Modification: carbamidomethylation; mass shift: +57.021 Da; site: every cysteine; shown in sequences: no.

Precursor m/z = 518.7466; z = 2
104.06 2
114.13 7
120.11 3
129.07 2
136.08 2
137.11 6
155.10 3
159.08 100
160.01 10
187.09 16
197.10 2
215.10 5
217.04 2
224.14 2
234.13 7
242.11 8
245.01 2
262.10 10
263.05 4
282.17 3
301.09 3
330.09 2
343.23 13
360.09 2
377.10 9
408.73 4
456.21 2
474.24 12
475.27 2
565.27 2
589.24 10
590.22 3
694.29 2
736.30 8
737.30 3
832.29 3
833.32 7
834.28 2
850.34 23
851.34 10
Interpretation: SVNFDMTSK(+8.01)
Conf.: secure, 99%
Chemical formula: C37[13C]6H69N9[15N]2O16S
Theoretical neutral mass: 1035.4786 Da
Precursor error: +0.0 ppm
Explained intensity: 76%
Organism: Homo sapiens
Observed mass: 1035.479 Da
Peak labels: 155.10 -> y1, 242.11 -> y2, 343.23 -> y3, 474.24 -> y4, 589.24 -> y5, 736.30 -> y6, 850.34 -> y7, 187.09 -> b2, 301.09 -> b3, 694.29 -> b6, 137.11 -> y1-H2O, 224.14 -> y2-H2O, 456.21 -> y4-H2O, 832.29 -> y7-H2O, 833.32 -> y7-NH3, 159.08 -> a2, 104.06 -> Imm-M, 120.11 -> Imm-F, 590.22 -> y5 13C, 737.30 -> y6 13C, 834.28 -> y7-NH3 13C, 851.34 -> y7 13C

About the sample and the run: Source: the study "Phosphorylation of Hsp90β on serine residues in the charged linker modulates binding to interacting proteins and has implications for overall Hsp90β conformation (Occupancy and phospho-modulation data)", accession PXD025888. The sample derives from Homo sapiens. The data come from Orbitrap Fusion. MS2 resolution: low (0.5 m/z tolerance).